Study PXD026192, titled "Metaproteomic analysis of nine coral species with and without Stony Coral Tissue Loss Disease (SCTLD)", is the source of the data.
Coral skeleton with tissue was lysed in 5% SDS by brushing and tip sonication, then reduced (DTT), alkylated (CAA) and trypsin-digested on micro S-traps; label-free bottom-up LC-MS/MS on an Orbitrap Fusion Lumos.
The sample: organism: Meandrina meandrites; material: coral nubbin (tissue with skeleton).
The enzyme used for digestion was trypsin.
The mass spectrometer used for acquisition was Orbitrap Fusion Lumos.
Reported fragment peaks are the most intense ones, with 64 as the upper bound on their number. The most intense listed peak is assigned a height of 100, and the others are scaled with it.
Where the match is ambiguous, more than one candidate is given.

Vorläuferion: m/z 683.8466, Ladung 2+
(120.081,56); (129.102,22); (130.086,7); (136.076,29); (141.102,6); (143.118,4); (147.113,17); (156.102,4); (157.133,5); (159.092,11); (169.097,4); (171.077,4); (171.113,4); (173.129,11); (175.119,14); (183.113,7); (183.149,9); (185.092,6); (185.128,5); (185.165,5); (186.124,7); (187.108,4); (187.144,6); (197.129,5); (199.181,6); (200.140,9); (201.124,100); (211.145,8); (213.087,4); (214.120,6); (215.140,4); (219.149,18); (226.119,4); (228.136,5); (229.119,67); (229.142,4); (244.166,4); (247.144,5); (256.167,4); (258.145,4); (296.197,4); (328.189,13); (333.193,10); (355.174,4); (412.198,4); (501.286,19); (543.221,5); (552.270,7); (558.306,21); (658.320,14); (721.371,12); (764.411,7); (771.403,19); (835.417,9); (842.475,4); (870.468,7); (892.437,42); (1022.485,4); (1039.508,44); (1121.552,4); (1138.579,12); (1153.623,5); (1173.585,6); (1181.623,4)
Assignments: 147.113 [y1 +K], 333.193 [y2 +W], 501.286 [y4 +PA], 558.306 [y5 +G], 721.371 [y6 +Y], 835.417 [y7 +N], 892.437 [y8 +G], 1039.508 [y9 +F], 1138.579 [y10 +V], 229.119 [b2 +DI], 328.189 [b3 +V], 129.102 [y1-H2O], 130.086 [y1-NH3], 1022.485 [y9-NH3], 1121.552 [y10-NH3], 201.124 [a2], 141.102 [PA-CO internal], 169.097 [PA internal], 219.149 [VF-CO internal], 226.119 [GPA internal], 247.144 [VF internal], 412.198 [GPAW internal], 120.081 [imm F], 136.076 [imm Y], 159.092 [imm W]
Likeliest peptide: DIVFGNYGPAWK [confident, 99%]
Chemical formula: C66H91N15O17; Matched intensity: 69%; Bonds covered: 9 of 11; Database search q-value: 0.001; Order not shown by the fragments: D1-I2, P9-A10